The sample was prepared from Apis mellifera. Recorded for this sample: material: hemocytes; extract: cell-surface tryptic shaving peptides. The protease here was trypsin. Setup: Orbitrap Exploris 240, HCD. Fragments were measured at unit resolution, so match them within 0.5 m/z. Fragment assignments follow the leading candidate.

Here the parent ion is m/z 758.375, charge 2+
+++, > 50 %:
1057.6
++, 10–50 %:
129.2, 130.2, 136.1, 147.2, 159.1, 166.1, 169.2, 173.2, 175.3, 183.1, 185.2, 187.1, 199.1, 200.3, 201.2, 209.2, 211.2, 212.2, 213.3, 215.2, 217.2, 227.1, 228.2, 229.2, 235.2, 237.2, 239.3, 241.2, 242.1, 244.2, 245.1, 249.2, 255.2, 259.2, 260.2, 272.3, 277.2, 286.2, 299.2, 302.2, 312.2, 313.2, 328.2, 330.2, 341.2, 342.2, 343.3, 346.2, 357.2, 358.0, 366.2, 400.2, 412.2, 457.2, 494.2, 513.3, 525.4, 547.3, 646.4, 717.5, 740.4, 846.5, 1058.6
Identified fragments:
y1 +R	175.3
y2 +P	272.3
y3 +A	343.3
y4 +G	400.2
y5 +F	547.3
y6 +V	646.4
y7 +A	717.5
y8 +E	846.5
y10 +PN	1057.6
b2 +LS	201.2
b3 +E	330.2
y2-NH3	255.2
b2-H2O	183.1
b3-H2O	312.2
a2	173.2
a3	302.2
y10 iso1	1058.6
Potential peptides: {"LSEEPNEAVFGAPR": "almost certain"}
Modifications: none
Matched intensity: 36%
Bonds covered: 11 of 13
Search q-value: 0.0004
Source protein: Splicing factor 3B subunit 3 (LOC550935, A0A7M7MQU9)
Protein positions: 843-856
Organism: Apis mellifera
Termini: one end was not made by the enzyme
Residues whose order the peaks leave open: L1-S2, P5-N6